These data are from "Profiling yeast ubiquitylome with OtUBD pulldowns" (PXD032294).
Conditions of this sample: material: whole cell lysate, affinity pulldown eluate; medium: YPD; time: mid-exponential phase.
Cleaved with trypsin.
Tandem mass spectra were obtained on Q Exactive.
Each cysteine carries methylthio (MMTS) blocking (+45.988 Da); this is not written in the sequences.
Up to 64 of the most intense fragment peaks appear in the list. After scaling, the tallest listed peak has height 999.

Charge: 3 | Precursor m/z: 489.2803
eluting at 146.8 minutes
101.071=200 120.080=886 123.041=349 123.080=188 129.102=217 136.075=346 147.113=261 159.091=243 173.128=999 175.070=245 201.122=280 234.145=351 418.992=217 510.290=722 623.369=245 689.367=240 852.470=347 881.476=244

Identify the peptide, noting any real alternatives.
SLLNSVTQLYLSK - high

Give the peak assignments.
{"101.071": "imm. Q", "129.102": "y1-H2O", "136.075": "imm. Y", "147.113": "y1", "173.128": "a2", "201.122": "b2", "234.145": "y2", "510.290": "y4", "623.369": "y5", "852.470": "y7"}

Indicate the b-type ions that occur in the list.
b2.